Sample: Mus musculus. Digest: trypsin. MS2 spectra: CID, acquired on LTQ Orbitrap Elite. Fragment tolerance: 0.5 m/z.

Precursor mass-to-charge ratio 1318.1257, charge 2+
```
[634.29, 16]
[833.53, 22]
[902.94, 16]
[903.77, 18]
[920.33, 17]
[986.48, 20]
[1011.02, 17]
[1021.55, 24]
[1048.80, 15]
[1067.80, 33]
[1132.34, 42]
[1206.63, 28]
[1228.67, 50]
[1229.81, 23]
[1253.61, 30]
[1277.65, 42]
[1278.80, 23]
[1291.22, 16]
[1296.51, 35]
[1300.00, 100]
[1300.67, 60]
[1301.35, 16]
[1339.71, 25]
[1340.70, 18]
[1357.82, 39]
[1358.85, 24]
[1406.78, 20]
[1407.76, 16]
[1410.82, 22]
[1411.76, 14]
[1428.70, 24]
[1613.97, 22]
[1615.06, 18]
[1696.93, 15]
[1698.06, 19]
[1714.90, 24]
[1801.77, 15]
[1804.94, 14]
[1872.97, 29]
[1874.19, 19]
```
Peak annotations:
- y5, 634.29
- y7, 833.53
- y17^2+, 902.94
- b8, 986.48
- y19^2+, 1011.02
- y9, 1021.55
- y20^2+, 1067.80
- y21^2+, 1132.34
- y12, 1206.63
- b10, 1228.67
- b10 13C, 1229.81
- y23^2+, 1253.61
- y13, 1277.65
- y13 13C, 1278.80
- b11-H2O, 1339.71
- b11, 1357.82
- b11 13C, 1358.85
- y14, 1406.78
- y14 13C, 1407.76
- b12-H2O, 1410.82
- b12, 1428.70
- b15, 1613.97
- b15 13C, 1615.06
- b16-H2O, 1696.93
- b16-H2O 13C, 1698.06
- b16, 1714.90
- b17, 1801.77
- y17, 1804.94
- b18, 1872.97
Proposed sequence: ELEEISERLEEAGGATSAQIEMNK picked at isotope +1, probability 90%
PTMs: none
Molecular formula: C108H180N30O44S
Theoretical neutral mass: 2633.2490 Da
Explained intensity: 68%
Bonds covered: 14 of 23
Measured neutral mass: 2634.237 Da (M+1 peak)
Order not shown by the fragments: L2-E3, S6-E7, L9-E10, G13-A15, I20-K24